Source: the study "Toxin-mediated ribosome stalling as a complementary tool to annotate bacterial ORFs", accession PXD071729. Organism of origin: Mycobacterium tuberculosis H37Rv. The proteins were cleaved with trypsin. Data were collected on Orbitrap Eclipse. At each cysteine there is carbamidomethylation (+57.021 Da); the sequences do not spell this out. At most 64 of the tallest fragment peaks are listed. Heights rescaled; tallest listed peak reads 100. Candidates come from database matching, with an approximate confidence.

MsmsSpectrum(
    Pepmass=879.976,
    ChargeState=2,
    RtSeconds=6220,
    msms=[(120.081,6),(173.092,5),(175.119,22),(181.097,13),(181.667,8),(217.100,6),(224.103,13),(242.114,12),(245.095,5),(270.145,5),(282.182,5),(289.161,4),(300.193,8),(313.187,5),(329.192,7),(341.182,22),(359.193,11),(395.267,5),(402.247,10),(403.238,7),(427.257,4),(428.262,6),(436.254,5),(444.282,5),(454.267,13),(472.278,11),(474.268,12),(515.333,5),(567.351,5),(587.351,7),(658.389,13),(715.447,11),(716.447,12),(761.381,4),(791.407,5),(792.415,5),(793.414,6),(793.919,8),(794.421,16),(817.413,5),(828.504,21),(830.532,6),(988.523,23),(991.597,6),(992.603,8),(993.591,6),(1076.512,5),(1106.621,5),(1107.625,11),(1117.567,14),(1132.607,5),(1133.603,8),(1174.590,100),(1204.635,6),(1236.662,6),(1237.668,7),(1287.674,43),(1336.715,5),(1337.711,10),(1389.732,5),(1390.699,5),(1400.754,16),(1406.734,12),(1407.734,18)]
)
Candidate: ATSVLLGECGLALALDR (99%)
PTMs: only the fixed ones | Chemical formula: C75H131N21O25S | Intensity explained: 50% | Cleavages seen: 10 of 16 | Measured neutral mass: 1757.937 Da | Order not fixed by the main ion series: A1-T2, S3-V4, C9-L11, A14-D16
Assigned peaks:
173.092  b2
175.119  y1
242.114  b3-H2O
282.182  int. SVL-H2O
300.193  int. SVL
341.182  b4-H2O
359.193  b4
444.282  a5
454.267  b5-H2O
472.278  b5
474.268  y4
567.351  b6-H2O
587.351  y5
658.389  y6
988.523  y9
1117.567  y10
1174.590  y11
1287.674  y12
1400.754  y13